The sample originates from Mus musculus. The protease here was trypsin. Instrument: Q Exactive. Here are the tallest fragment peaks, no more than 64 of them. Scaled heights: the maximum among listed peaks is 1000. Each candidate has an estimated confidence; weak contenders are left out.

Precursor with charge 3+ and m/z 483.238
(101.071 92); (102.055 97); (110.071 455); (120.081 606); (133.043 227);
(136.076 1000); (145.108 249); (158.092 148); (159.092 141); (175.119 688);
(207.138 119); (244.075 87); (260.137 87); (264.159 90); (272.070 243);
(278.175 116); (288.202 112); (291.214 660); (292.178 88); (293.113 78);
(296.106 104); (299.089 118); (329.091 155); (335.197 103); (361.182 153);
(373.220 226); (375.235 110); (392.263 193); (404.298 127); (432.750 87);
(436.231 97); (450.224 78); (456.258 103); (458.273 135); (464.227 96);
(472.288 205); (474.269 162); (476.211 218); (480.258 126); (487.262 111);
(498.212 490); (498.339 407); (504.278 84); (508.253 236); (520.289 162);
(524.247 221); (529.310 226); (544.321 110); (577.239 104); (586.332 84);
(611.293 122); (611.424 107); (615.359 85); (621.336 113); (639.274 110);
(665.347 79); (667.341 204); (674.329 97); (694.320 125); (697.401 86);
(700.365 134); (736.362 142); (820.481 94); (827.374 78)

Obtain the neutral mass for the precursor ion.
Result 1446.692 Da; calc: (m/z − 1.00728) × 3.

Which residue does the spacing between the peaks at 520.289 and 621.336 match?
The residue matching the gap of 101.047 is threonine (T), residue mass 101.048.

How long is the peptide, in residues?
The peptide is 10 residues long.

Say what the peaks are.
175.12 is y1, 498.21 is y3, 611.29 is y4, 827.37 is y6, 292.18 is b1, 520.29 is b3, 621.34 is b4, 736.36 is b5, 158.09 is y1-17, 120.08 is imm. F, 133.04 is imm. C(cam), 136.08 is imm. Y, 145.11 is intact tag

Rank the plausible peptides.
(itraq4)-FLDTDTIC(cam)YR (high, 95%)

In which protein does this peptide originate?
ATP synthase mitochondrial F1 complex assembly factor 2 (Atpaf2, Q91YY4), residues 134 to 143.

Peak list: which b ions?
b1, b3, b4 and b5.

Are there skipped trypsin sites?
There are none.

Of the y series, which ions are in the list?
y1, y3, y4 and y6.